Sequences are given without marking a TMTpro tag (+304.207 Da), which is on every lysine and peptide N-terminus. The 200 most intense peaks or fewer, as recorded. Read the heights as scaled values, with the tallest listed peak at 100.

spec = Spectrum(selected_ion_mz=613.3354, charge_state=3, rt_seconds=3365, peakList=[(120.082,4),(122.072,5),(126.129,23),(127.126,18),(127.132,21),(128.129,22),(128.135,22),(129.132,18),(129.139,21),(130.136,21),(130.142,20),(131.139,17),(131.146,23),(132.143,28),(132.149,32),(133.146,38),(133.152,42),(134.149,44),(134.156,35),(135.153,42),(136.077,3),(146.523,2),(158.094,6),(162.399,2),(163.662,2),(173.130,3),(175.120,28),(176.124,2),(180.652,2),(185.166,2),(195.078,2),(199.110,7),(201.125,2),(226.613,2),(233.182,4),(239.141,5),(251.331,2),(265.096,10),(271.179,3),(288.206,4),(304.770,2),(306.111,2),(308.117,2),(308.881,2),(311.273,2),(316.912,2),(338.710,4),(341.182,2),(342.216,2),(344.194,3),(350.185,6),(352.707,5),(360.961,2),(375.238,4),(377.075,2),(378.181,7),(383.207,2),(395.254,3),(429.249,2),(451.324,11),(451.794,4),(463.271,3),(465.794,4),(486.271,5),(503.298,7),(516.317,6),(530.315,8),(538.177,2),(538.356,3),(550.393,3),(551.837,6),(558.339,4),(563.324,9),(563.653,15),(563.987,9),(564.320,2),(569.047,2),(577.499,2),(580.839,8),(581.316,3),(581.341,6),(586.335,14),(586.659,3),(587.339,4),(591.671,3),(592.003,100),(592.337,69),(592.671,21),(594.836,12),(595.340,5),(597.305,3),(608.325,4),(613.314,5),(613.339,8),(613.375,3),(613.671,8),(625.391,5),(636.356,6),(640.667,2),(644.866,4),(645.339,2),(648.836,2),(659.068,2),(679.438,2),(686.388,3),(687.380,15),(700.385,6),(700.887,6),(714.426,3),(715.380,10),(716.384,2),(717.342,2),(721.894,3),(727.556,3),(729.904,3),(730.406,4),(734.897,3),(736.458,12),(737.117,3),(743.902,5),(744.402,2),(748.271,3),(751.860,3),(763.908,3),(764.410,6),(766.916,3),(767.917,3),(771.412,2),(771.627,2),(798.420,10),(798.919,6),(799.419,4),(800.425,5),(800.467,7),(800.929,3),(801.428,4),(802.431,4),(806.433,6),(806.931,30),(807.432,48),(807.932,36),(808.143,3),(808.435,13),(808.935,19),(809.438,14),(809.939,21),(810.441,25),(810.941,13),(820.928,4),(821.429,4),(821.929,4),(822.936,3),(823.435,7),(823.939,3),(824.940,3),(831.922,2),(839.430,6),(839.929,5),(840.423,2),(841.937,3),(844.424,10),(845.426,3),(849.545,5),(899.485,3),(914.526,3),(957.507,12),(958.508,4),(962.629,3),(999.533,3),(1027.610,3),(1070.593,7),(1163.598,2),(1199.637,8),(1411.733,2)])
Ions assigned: [(175.120, "y1"), (288.206, "y2"), (375.238, "y3"), (503.298, "y4"), (352.707, "b3++"), (465.794, "b5++"), (530.315, "b6++"), (594.836, "b7++"), (158.094, "y1-NH3"), (271.179, "y2-NH3"), (486.271, "y4-NH3"), (586.335, "y5-CH4SO"), (715.380, "y6-CH4SO"), (844.424, "y7-CH4SO"), (957.507, "y8-CH4SO"), (1070.593, "y9-CH4SO"), (1199.637, "y10-CH4SO"), (558.339, "b2-NH3"), (687.380, "b3-NH3"), (344.194, "b3-NH3++"), (800.467, "b4-NH3"), (823.435, "b11-H2O++"), (592.003, "parent-CH4SO+++"), (613.339, "parent+++"), (126.129, "reporter ion"), (127.126, "reporter ion"), (127.132, "reporter ion"), (128.129, "reporter ion"), (128.135, "reporter ion"), (129.132, "reporter ion"), (129.139, "reporter ion"), (130.136, "reporter ion"), (130.142, "reporter ion"), (131.139, "reporter ion"), (131.146, "reporter ion"), (132.143, "reporter ion"), (132.149, "reporter ion"), (133.146, "reporter ion"), (133.152, "reporter ion"), (134.149, "reporter ion"), (134.156, "reporter ion"), (135.153, "reporter ion"), (176.124, "y1 isotope"), (587.339, "y5-CH4SO isotope"), (592.337, "parent-CH4SO+++ isotope"), (592.671, "parent-CH4SO+++ 2nd isotope"), (595.340, "b7++ isotope"), (613.671, "parent+++ isotope"), (716.384, "y6-CH4SO isotope"), (823.939, "b11-H2O++ isotope"), (845.426, "y7-CH4SO isotope"), (958.508, "y8-CH4SO isotope")]
Peptide candidates:
* NRELLEEM(ox)QSLR, probability 99%
Chemical formula: C70[13C]7H133N21[15N]2O26S; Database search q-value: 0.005; Source protein: Serine/threonine-protein kinase MRCK beta (Cdc42bpb, Q7TT50); Protein positions: 918-929; Measured neutral mass: 1836.984 Da

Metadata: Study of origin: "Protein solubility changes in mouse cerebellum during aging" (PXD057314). Sample source (organism): Mus musculus. Sample conditions: run type: fraction series; material: cerebellum; fraction: 42. Protease for the digest: trypsin. Instrument: Orbitrap Exploris 480, HCD.